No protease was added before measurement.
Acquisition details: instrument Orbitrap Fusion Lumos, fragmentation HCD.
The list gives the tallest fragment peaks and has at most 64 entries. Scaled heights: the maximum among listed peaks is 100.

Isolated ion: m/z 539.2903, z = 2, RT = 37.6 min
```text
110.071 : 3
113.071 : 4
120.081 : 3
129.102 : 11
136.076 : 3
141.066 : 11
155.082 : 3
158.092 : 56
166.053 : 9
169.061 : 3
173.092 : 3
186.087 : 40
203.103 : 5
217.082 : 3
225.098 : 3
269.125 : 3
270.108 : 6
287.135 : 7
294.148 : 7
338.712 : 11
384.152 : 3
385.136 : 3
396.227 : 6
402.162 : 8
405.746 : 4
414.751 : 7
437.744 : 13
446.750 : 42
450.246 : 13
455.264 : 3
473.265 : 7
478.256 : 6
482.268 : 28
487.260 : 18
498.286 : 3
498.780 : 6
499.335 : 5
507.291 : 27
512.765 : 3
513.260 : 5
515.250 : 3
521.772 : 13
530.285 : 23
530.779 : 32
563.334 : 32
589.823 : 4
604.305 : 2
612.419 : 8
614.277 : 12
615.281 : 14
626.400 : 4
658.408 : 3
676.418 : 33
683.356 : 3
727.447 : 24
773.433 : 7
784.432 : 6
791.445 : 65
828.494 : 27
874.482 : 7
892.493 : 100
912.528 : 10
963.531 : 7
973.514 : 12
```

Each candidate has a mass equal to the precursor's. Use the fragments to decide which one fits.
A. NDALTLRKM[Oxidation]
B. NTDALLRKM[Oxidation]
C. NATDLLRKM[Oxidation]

Option C, NATDLLRKM[Oxidation]. Tally of matched b and y ions: 9 for A, 12 for B and 18 for C.

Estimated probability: 99%
Fragment annotation: 155.082 (internal-AT-H2O), 158.092 (a2+), 166.053 (y1+), 169.061 (b2-NH3+), 173.092 (internal-AT), 186.087 (b2+), 217.082 (internal-TD), 269.125 (b3-H2O+), 270.108 (b3-NH3+), 287.135 (b3+), 294.148 (y2+), 338.712 (y5++), 384.152 (b4-H2O+), 385.136 (b4-NH3+), 396.227 (y6++), 402.162 (b4+), 414.751 (y7-CH4SO++), 437.744 (y7-H2O++), 446.750 (y7++), 450.246 (y3+), 473.265 (y8-H2O++), 482.268 (y8++), 499.335 (y4-CH4SO+), 507.291 (p-CH4SO++), 515.250 (b5+), 530.285 (p-H2O++), 530.779 (p-NH3++), 563.334 (y4+), 612.419 (y5-CH4SO+), 676.418 (y5+), 727.447 (y6-CH4SO+), 773.433 (y6-H2O+), 784.432 (b7+), 791.445 (y6+), 828.494 (y7-CH4SO+), 874.482 (y7-H2O+), 892.493 (y7+), 912.528 (b8+), 963.531 (y8+)